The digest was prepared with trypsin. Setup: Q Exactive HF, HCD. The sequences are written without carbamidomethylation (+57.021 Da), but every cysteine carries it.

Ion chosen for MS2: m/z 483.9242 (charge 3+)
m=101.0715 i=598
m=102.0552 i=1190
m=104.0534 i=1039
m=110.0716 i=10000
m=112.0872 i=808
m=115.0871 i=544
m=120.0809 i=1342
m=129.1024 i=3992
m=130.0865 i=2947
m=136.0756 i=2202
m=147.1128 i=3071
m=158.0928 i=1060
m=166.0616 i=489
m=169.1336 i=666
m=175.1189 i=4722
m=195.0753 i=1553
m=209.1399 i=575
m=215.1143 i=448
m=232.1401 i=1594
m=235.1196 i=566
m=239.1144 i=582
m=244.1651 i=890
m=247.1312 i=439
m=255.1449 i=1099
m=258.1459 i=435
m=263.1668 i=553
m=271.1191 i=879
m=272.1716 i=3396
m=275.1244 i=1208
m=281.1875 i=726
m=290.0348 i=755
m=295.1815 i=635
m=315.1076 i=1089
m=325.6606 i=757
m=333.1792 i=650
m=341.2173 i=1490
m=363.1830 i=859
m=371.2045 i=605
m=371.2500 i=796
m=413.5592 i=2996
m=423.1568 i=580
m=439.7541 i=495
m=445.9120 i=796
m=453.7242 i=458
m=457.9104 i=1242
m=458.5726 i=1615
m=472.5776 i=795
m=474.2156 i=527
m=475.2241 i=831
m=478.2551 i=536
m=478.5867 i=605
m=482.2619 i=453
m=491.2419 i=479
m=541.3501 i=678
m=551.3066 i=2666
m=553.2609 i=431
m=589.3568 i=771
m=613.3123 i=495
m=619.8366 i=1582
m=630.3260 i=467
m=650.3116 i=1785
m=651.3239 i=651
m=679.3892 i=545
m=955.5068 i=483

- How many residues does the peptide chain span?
  Residue count: 13.

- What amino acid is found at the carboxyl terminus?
  Lysine (K).

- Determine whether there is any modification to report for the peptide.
  No.

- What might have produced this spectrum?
  NPHVRPVPGYGEK
Certainty: 99%

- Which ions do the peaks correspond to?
  102.0552,imm. E
110.0716,imm. H
112.0872,imm. R-NH3
129.1024,y1-H2O
130.0865,y1-NH3
136.0756,imm. Y
147.1128,y1
195.0753,b2-NH3
258.1459,y2-H2O
325.6606,y6²⁺
333.1792,y3
413.5592,y11³⁺
445.9120,y12³⁺
551.3066,y10²⁺
553.2609,y5
619.8366,y11²⁺
650.3116,y6